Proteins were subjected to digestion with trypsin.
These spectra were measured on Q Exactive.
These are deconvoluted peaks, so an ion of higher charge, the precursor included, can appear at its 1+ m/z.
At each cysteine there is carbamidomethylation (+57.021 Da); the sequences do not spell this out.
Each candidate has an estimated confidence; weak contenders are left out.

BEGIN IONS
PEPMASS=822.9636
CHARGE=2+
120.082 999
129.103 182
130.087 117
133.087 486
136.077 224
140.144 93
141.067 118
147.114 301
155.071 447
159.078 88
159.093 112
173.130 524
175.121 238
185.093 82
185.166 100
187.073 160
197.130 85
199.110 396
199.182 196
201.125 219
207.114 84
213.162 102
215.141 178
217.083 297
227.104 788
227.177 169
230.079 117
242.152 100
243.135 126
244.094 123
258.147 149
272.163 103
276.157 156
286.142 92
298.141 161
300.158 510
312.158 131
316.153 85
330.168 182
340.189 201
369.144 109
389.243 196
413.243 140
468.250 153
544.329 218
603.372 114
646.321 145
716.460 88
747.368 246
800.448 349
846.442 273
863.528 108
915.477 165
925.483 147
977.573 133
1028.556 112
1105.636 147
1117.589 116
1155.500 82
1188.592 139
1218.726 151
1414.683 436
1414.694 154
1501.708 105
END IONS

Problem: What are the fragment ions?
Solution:
F immonium	120.082
y1-H2O+	129.103
y1-NH3+	130.087
y1+	147.114
a2+	173.130
b2+	201.125
y2-H2O+	258.147
y2+	276.157
int(IPE)	340.189
y3+	389.243
int(PELQ)	468.250
y5+	603.372
y6+	716.460
y7+	863.528
y8+	977.573
y9+	1105.636
y10+	1218.726

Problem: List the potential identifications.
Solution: SIPELQNFLTILEK
Reliability: 0.95

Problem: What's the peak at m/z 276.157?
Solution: m/z 276.157 corresponds to y2+, i.e. the last 2 residues (EK), charge 1+.

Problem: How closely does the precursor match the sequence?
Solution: Calculation gives m/z 822.9640, hence an error of -0.5 ppm.